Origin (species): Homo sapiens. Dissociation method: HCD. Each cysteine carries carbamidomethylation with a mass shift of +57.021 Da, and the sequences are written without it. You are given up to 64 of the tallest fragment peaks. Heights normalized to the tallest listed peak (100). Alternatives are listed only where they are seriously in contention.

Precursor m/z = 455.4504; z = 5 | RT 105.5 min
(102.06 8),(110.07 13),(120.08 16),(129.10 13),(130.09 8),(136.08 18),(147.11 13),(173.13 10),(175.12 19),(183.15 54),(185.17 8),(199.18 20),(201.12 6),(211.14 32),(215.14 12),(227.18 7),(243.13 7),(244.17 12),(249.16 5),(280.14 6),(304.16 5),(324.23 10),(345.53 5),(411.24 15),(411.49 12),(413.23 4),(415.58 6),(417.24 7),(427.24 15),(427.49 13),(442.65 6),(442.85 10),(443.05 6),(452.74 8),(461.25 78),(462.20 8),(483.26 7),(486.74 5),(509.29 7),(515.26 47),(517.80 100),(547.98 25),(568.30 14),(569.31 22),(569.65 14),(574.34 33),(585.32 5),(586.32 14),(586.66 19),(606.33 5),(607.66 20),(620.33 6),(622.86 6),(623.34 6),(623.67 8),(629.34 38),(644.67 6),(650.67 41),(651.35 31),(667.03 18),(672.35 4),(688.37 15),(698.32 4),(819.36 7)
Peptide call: PLLEDTRM[+15.9949]GPLINRPHLER
Conf.: very strong, 99%
Alternatives: none close
Modified residues: oxidation on M8
Calculated monoisotopic mass: 2272.2110 Da
Error: +2.0 ppm
Cleavages seen: 13 of 18
Protein match: 4-trimethylaminobutyraldehyde dehydrogenase (ALDH9A1, P49189)
Position in protein: 320-338
Taxon: Homo sapiens
Neutral mass: 2272.216 Da
Residues the ladder does not order: P1-L2, T6-R7, N13-H16
Assigned peaks: imm. E (102.06), imm. H (110.07), y1 (175.12), a2 (183.15), internal-LL-28 (199.18), b2 (211.14), internal-LE-28 (215.14), internal-LL (227.18), internal-LE (243.13), y2 (304.16), b3 (324.23), y8^3 (345.53), b7^2 (413.23), y10^3 (415.58), y3 (417.24), parent-64^5 (442.65), parent-64^5 iso1 (442.85), parent-64^5 iso2 (443.05), y7-17^2 (452.74), y7^2 (461.25), b8^2 (486.74), y8-17^2 (509.29), b9^2 (515.26), y8^2 (517.80), b5 (568.30), y9^2 (574.34), y15^3 (607.66), b11^2 (620.33), y10^2 (622.86), y16^3 (650.67), y17^3 (688.37)